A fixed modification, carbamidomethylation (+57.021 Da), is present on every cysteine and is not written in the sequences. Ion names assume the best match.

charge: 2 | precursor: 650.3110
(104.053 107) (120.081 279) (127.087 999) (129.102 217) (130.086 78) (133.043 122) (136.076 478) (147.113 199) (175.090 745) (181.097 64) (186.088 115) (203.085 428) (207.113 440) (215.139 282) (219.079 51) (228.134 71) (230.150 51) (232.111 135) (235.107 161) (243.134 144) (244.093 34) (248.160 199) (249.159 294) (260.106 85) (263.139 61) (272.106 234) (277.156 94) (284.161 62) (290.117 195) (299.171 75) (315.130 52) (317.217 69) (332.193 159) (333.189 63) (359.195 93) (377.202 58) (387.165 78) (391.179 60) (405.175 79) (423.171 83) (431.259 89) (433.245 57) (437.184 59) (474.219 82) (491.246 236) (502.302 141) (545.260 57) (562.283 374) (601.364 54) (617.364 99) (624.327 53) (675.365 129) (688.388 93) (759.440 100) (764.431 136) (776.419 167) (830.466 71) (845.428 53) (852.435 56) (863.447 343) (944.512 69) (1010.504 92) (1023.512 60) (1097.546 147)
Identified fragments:
104.053: M immonium
120.081: F immonium
129.102: y1-H2O
130.086: y1-NH3
147.113: y1
175.090: a2
186.088: int. AN
203.085: b2
207.113: int. SF-CO
215.139: int. TI
219.079: int. MS
230.150: y2-H2O
235.107: int. SF
244.093: int. NE
248.160: y2
272.106: b3-H2O
290.117: b3
299.171: int. IAN
315.130: int. ANE
359.195: y3-H2O
377.202: y3
437.184: b4
474.219: y4-NH3
491.246: y4
545.260: y5-NH3
562.283: y5
675.365: y6
776.419: y7
845.428: y8-H2O
863.447: y8
1097.546: y10
Assignment: AMSFSTIANETK
Confidence in the match: 0.90
Mods: none
Chemical formula: C55H90N14O20S
Monoisotopic mass: 1298.6177 Da
Precursor mass error: -7.8 ppm
Matched intensity: 57%
Cleavages seen: 10 of 11
Species: Neurospora crassa

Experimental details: Origin (species): Neurospora crassa. Peptides were generated by digestion with trypsin. What were the spectra measured on? Q Exactive.